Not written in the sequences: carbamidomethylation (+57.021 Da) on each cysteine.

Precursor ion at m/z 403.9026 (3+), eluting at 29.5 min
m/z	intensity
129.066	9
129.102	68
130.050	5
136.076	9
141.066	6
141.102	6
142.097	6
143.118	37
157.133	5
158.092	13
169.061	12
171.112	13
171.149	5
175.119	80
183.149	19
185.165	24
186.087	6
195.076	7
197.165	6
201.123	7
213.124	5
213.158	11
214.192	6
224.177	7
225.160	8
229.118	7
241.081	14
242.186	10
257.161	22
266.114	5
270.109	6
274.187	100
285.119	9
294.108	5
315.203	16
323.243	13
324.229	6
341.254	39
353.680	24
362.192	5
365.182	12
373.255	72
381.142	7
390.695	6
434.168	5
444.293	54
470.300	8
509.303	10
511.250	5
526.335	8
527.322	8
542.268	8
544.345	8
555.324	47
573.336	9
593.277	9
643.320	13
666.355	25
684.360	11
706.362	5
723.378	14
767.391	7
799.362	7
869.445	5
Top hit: KLVEGQE(-h2o)AVVR
Chance of being right: 85%
Close rivals: none
Modified residues: dehydration on E7 | Formula: C53H92N16O16 | Precursor mass error: -1.4 ppm | Cleavages seen: 9 of 10 | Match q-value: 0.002 | From protein: DNA protection during starvation or oxydative stress transcription regulator protein Metalloregulation DNA-binding stress protein (dpsA, Q1LJ63) | Order taken from the database: K1-L2
Annotation:
129.066	9	unknown
129.102	68	unknown
130.050	5	unknown
136.076	9	unknown
141.066	6	unknown
141.102	6	unknown
142.097	6	unknown
143.118	37	internal AV-CO
157.133	5	unknown
158.092	13	y1-NH3
169.061	12	unknown
171.112	13	internal AV
171.149	5	unknown
175.119	80	y1
183.149	19	unknown
185.165	24	internal LV-CO
186.087	6	internal GQ
195.076	7	unknown
197.165	6	unknown
201.123	7	internal VE-CO
213.124	5	unknown
213.158	11	internal LV
214.192	6	a2
224.177	7	b2-H2O
225.160	8	b2-NH3
229.118	7	internal VE
241.081	14	unknown
242.186	10	b2
257.161	22	y2-NH3
266.114	5	unknown
270.109	6	unknown
274.187	100	y2
285.119	9	unknown
294.108	5	unknown
315.203	16	unknown
323.243	13	b3-H2O
324.229	6	b3-NH3
341.254	39	b3
353.680	24	unknown
362.192	5	y7-NH3 2+
365.182	12	unknown
373.255	72	y3
381.142	7	unknown
390.695	6	unknown
434.168	5	unknown
444.293	54	y4
470.300	8	b4
509.303	10	b5-H2O
511.250	5	unknown
526.335	8	unknown
527.322	8	b5
542.268	8	unknown
544.345	8	unknown
555.324	47	y5
573.336	9	unknown
593.277	9	unknown
643.320	13	unknown
666.355	25	y6-NH3
684.360	11	unknown
706.362	5	unknown
723.378	14	y7-NH3
767.391	7	unknown
799.362	7	unknown
869.445	5	y8

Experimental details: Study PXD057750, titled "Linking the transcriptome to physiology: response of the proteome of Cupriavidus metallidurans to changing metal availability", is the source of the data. Organism of origin: Cupriavidus metallidurans CH34. Conditions of this sample: medium: Tris-buffered mineral salt medium with sodium gluconate. Proteins were proteolysed with trypsin. Instrument = Orbitrap Exploris 480; fragmentation = HCD.